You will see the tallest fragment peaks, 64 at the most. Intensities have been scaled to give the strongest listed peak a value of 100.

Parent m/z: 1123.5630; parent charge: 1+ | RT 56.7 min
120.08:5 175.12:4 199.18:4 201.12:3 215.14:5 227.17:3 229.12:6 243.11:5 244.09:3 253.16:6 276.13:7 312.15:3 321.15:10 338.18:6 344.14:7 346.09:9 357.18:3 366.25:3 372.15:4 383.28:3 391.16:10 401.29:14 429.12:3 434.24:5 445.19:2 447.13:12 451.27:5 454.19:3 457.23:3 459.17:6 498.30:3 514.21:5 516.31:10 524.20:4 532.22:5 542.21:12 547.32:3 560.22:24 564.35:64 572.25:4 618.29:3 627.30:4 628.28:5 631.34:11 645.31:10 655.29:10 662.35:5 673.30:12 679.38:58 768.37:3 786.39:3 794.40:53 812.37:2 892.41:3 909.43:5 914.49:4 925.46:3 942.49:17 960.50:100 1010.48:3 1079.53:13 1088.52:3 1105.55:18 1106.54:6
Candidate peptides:
1) LTDDDLLRY 0.99
Modified residues: none
Chemical formula: C49H78N12O18
Precursor mass error: +0.0 ppm
Intensity explained: 62%
Protein: 1,4-alpha-glucan-branching enzyme (GBE1, Q04446)
Location: 569-577
Neutral mass: 1122.556 Da
Annotation: 564.35: y4, 679.38: y5, 794.40: y6, 560.22: b5, 1105.55: prec-H2O, 942.49: b8, 542.21: b5-H2O, 447.13: TDDD internal, 673.30: b6, 645.31: a6, 655.29: b6-H2O, 346.09: DDD internal, 344.14: DDL internal, 338.18: y2, 1106.54: prec-NH3, 229.12: DL internal, 459.17: DDDL internal, 662.35: y5-NH3, 215.14: b2, 451.27: y3, 532.22: a5, 909.43: y7, 914.49: a8, 199.18: LL-CO internal, 768.37: b7-H2O, 1010.48: y8, 201.12: DL-CO internal, 383.28: LLR internal, 227.17: LL internal, 786.39: b7, 925.46: b8-NH3, 892.41: y7-NH3, 498.30: DLLR internal, 457.23: DDLL internal, 547.32: y4-NH3, 445.19: b4

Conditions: Sample species: Homo sapiens. Conditions of this sample: strain: C8166; material: T cell line cells; treatment: uninfected; extract: HLA class I-bound peptides (W6/32 immunoprecipitation). The peptides went into the measurement without being digested by a protease. Mass spectrometer: Orbitrap Fusion Lumos.